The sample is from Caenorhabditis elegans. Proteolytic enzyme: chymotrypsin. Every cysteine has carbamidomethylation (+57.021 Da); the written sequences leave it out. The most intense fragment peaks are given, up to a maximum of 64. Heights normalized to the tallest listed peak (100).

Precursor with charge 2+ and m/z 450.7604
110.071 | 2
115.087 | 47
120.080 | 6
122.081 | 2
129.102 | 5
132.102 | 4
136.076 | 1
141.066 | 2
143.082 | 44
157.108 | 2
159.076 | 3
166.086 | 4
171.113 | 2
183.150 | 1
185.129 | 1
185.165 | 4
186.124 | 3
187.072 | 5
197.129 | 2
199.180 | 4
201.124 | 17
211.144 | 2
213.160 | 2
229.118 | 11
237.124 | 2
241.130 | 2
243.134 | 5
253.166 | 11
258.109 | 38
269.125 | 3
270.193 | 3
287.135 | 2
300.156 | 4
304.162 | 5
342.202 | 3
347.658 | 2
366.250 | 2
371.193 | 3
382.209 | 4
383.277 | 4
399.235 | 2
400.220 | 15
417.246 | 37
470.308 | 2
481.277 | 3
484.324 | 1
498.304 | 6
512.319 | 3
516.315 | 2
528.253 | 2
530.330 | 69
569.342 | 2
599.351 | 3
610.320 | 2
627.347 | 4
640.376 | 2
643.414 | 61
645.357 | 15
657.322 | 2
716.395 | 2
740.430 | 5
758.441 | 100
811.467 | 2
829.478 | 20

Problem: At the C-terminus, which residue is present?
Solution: Residue: leucine or isoleucine (L/I).

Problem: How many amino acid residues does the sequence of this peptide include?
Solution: Peptide length = 8 residues.

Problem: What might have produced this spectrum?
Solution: AADLIREL
Conf.: confident
Close rivals: none

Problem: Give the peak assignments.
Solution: 132.102 y(1) | 417.246 y(3) | 530.330 y(4) | 643.414 y(5) | 758.441 y(6) | 829.478 y(7) | 143.082 b(2) | 258.109 b(3) | 371.193 b(4) | 640.376 b(6) | 243.134 y(2)-H2O | 399.235 y(3)-H2O | 400.220 y(3)-NH3 | 512.319 y(4)-H2O | 740.430 y(6)-H2O | 811.467 y(7)-H2O | 115.087 a(2) | 159.076 internal AD-CO | 187.072 internal AD | 201.124 internal DL-CO | 229.118 internal DL | 270.193 internal IR | 300.156 internal ADL | 342.202 internal DLI | 383.277 internal LIR | 498.304 internal DLIR

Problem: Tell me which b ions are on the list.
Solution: b2, b3, b4 and b6.

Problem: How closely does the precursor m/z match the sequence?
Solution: Expected m/z 450.7611; deviation -1.5 ppm.

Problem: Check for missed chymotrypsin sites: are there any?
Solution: 1, located after L4.